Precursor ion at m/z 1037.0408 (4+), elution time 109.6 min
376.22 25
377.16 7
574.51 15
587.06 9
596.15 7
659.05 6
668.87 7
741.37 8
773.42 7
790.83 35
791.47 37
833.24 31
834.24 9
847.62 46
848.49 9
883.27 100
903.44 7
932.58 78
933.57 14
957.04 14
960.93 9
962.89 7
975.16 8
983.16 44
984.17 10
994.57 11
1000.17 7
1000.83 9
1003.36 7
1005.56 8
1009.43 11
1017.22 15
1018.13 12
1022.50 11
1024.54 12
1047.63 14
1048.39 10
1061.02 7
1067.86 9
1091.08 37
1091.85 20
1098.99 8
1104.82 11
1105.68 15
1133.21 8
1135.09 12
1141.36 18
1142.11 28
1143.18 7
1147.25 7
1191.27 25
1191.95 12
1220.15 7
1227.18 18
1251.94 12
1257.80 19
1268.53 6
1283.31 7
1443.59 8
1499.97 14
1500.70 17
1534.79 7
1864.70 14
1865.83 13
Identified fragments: 883.27 is b14^2, 932.58 is b15^2, 847.62 is b6 or b13^2, 983.16 is b16^2, 1091.08 is y18^2, 790.83 is b12^2, 833.24 is y5, 376.22 is y1, 1191.27 is y20^2, 1141.36 is y19^2, 574.51 is y9^2, 1047.63 is b17-18^2, 1499.97 is b25^2, 1104.82 is b18-18^2, 834.24 is y5 M+1, 741.37 is b11^2, 1443.59 is b24^2, 1283.31 is y22^2, 377.16 is y1 M+1, 1003.36 is y7, 903.44 is y15^2
Call: [TMT6plex]-AAVQTFQNTYQVLAVTFNDTSDQIISGGIDNDIK[TMT6plex]
Confidence: highly likely
Could also be: none found
Modifications: a TMT 6/10/11-plex tag on the N-terminus and a TMT 6/10/11-plex tag on K34
Calculated mass: 4144.1370 Da
Precursor mass error: -0.7 ppm
Intensity explained: 52%
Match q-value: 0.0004
Organism: Mus musculus
Precursor neutral mass: 4144.134 Da
Order not shown by the fragments: A1-Q11, L13-A14, F17-D19, T20-I24, S26-G27, G28-I29, D30-I33

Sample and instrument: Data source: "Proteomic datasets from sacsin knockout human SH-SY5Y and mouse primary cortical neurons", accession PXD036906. Taxonomy: Mus musculus. The digesting enzyme was trypsin. Fragmented using CID. Low-resolution MS/MS; allow 0.5 m/z on fragment masses.